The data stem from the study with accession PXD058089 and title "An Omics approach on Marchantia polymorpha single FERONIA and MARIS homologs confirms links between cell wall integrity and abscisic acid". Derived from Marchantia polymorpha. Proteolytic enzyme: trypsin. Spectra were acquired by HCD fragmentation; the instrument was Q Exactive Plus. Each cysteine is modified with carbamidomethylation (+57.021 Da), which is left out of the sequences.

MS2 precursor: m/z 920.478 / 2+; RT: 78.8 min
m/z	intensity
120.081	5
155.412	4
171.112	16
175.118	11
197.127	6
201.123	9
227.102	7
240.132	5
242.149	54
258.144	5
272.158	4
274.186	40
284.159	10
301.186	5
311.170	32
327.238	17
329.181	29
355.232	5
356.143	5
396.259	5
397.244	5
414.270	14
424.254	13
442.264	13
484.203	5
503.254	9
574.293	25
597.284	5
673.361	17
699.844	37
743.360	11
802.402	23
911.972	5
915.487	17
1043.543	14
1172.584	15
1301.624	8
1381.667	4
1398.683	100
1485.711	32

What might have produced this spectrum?
LGALSPEEQLEVANDVR - almost certain

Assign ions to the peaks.
1398.68 -> y12, 242.15 -> b3, 274.19 -> y2, 699.84 -> y12^2, 1485.71 -> y13, 329.18 -> int(GALS), 574.29 -> y5, 802.40 -> y7, 327.24 -> a4, 673.36 -> y6, 915.49 -> y8, 171.11 -> b2, 1172.58 -> y10, 414.27 -> a5, 1043.54 -> y9, 442.26 -> b5, 424.25 -> b5-H2O, 743.36 -> y13^2, 175.12 -> y1, 201.12 -> int(LS), 503.25 -> y4, 1301.62 -> y11, 227.10 -> int(PE), 356.14 -> int(PEE), 484.20 -> int(PEEQ), 355.23 -> b4, 597.28 -> int(PEEQL), 272.16 -> int(ALS)

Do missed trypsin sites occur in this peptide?
None were missed.

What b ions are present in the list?
b2, b3, b4 and b5.

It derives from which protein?
Allene oxide synthase (Mp_3g21350, A0AAF6B376), residues 305 to 321 (shared; other genes: 1).